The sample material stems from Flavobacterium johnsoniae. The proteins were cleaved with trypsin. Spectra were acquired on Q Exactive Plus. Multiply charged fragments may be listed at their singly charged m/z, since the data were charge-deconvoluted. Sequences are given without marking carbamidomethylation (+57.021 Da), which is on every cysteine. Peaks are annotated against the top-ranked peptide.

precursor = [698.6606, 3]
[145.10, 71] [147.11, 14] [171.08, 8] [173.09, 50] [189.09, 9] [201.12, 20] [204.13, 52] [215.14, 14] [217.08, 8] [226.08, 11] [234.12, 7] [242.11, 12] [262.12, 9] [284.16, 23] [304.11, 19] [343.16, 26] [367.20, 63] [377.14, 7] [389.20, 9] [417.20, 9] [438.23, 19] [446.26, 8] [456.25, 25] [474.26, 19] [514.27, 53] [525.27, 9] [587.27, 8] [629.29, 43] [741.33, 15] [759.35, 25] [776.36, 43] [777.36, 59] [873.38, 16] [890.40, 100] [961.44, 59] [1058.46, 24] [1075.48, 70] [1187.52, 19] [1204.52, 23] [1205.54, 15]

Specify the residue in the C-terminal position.
K (lysine).

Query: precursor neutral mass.
Applying (m/z − 1.00728) × 3 yields 2092.960 Da.

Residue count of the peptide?
It contains 19 residues.

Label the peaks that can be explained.
147.11 (y1); 204.13 (y2); 367.20 (y3); 514.27 (y4); 629.29 (y5); 776.36 (y6); 890.40 (y7); 961.44 (y8); 1075.48 (y9); 1204.52 (y10); 173.09 (b2); 474.26 (b5); 777.36 (b8); 873.38 (y7-NH3); 1058.46 (y9-NH3); 242.11 (b3-H2O); 343.16 (b4-H2O); 456.25 (b5-H2O); 759.35 (b8-H2O); 145.10 (a2); 446.26 (a5); 171.08 (int. ST-H2O); 189.09 (int. ST); 201.12 (int. LS); 215.14 (int. TL); 217.08 (int. TD); 234.12 (int. NF-CO); 262.12 (int. NF); 304.11 (int. STD); 377.14 (int. NFD); 417.20 (int. LSTD)

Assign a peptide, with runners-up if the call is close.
{"TASTLSTDIENANFDFYGK": "firm"}

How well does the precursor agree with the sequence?
With a calculated m/z of 698.6603, the error comes to +0.5 ppm.